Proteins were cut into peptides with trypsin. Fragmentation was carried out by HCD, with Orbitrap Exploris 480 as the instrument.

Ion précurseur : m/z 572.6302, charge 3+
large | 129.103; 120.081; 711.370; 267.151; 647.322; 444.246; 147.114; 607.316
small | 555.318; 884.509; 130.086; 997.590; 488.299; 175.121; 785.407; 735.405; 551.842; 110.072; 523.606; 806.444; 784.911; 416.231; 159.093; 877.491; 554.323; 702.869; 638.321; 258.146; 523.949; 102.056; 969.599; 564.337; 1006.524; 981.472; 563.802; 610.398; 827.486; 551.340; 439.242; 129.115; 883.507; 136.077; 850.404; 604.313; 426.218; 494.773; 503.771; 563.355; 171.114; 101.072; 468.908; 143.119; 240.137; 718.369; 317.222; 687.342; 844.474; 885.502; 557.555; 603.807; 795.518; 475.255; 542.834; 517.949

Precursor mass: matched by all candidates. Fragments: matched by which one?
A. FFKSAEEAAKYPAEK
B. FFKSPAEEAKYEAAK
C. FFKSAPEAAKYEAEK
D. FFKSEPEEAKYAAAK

The peptide is FFKSAEEAAKYPAEK (A).

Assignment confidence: 99%
Interpreted peaks: 102.06: Imm-E, 120.08: Imm-F, 129.10: y1-H2O, 130.09: y1-NH3, 136.08: Imm-Y, 147.11: y1, 258.15: y2-H2O, 267.15: a2, 439.24: y8 2+, 444.25: y4, 503.77: y9 2+, 523.61: y14 3+, 603.81: y11 2+, 604.31: y11 2+ iso1, 607.32: y5, 638.32: y12-H2O 2+, 647.32: y12 2+, 711.37: y13 2+, 735.41: y6, 784.91: y14 2+, 785.41: y14 2+ iso1, 806.44: y7, 877.49: y8, 981.47: b9, 1006.52: y9